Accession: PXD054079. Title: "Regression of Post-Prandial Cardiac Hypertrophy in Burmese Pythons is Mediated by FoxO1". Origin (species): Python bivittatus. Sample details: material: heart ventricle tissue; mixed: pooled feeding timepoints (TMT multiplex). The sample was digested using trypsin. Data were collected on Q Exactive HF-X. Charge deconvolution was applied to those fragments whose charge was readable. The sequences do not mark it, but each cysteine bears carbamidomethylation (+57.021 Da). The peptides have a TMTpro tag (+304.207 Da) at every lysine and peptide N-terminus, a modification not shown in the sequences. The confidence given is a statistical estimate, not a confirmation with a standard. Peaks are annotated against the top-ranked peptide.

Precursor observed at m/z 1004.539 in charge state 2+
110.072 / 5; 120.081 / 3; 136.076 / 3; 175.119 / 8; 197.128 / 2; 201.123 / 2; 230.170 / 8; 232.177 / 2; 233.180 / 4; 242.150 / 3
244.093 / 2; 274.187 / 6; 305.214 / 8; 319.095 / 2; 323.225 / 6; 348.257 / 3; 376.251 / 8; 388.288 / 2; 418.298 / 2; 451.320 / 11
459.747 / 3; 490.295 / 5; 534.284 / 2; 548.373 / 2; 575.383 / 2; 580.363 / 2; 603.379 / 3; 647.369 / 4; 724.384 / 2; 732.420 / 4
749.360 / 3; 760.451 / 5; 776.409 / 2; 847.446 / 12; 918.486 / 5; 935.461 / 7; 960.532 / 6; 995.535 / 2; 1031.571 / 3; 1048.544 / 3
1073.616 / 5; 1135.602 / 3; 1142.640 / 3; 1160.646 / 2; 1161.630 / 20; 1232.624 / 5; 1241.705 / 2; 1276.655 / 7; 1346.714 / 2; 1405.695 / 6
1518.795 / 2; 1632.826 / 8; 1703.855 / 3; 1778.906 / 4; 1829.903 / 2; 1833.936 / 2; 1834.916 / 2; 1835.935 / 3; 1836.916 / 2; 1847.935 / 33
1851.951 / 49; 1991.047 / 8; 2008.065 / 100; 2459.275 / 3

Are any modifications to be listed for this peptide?
No reportable modification.

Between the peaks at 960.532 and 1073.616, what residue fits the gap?
The spacing comes out at 113.084. That corresponds to leucine or isoleucine (L/I), residue mass 113.084.

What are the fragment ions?
y1: 175.119
y2: 274.187
tag ion: 305.214
a1: 348.257
b1: 376.251
b2: 490.295
a3: 575.383
b3: 603.379
b4: 732.420
y6: 749.360
b5: 847.446
y8: 935.461
b6: 960.532
precursor-18(2+): 995.535
y9: 1048.544
b7: 1073.616
b8-18: 1142.640
b8: 1160.646
y10: 1161.630
b9-18: 1241.705
y11: 1276.655
y12: 1405.695
y13: 1518.795
y14: 1632.826
precursor: 2008.065

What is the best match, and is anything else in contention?
ANLEDLLSVSMQEVR - firm, 99%

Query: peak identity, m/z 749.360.
The ion observed at m/z 749.360 is y6. It represents the last 6 residues (SMQEVR), charge 1+.

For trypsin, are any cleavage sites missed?
No site was missed.